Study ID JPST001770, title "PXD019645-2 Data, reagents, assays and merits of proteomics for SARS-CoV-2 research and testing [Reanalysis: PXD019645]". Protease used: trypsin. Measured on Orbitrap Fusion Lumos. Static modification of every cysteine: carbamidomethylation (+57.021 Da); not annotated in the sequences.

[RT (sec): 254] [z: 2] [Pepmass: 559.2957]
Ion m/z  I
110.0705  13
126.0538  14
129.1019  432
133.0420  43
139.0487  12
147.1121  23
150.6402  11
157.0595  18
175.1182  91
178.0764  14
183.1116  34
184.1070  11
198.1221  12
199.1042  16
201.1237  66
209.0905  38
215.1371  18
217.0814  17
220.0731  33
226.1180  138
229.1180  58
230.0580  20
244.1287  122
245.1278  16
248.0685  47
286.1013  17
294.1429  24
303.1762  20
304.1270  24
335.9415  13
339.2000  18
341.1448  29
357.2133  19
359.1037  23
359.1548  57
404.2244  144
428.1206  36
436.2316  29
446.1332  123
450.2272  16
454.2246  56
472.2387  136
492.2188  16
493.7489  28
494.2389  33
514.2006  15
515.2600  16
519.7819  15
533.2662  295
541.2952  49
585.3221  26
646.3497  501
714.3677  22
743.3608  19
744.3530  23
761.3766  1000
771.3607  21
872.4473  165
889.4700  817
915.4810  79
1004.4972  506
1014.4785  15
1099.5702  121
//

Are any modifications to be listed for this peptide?
No modifications to list.

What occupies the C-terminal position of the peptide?
It is arginine (R).

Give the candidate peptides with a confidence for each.
LDKDLETQR, very high, 99%

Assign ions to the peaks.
{"y(6)": 761.3766, "y(7)": 889.4700, "y(8)": 1004.4972, "y(5)": 646.3497, "y(4)": 533.2662, "y(7)-NH3": 872.4473, "y(3)": 404.2244, "b(4)": 472.2387, "int(DK)": 244.1287, "y(1)": 175.1182, "a(2)": 201.1237, "b(2)": 229.1180, "int(DKD)": 359.1548, "b(4)-H2O": 454.2246, "y(8)-NH3²⁺": 494.2389, "y(7)-H2O²⁺": 436.2316, "y(8)-H2O²⁺": 493.7489, "b(5)": 585.3221, "y(6)-NH3": 744.3530, "b(6)": 714.3677, "y(2)": 303.1762, "b(3)": 357.2133, "y(6)-H2O": 743.3608, "b(3)-H2O": 339.2000, "y(4)-H2O": 515.2600}